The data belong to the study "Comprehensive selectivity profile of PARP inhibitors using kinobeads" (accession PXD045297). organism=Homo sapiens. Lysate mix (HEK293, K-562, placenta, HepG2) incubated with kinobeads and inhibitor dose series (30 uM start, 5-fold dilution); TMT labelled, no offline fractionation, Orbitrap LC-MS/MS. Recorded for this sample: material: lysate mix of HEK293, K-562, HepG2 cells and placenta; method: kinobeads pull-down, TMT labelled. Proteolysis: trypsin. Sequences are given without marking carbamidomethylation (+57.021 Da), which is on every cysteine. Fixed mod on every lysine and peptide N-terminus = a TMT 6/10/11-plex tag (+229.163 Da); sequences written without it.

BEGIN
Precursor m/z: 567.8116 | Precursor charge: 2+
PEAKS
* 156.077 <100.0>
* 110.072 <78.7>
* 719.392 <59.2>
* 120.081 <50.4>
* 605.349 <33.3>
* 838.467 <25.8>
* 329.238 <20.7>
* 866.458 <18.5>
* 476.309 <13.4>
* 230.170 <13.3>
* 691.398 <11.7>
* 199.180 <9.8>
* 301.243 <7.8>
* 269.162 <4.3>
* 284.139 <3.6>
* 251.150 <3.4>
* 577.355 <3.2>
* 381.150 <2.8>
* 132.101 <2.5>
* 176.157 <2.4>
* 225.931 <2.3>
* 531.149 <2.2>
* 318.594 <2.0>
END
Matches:
- VFENFLH [confident, 99%]
Modifications: only the fixed ones; Error: +1.2 ppm; Intensity explained: 94%; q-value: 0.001; Source protein: Insulin-like growth factor 1 receptor (IGF1R, P08069); Location: 721-727; Peptide ends: one end was not made by the enzyme; Residues whose order the peaks leave open: none
Ions assigned:
110.07 → imm H
120.08 → imm F
156.08 → y1
230.17 → intact tag
251.15 → y2-18
269.16 → y2
301.24 → a1
329.24 → b1
476.31 → b2
577.36 → a3
605.35 → b3
691.40 → a4
719.39 → b4
838.47 → a5
866.46 → b5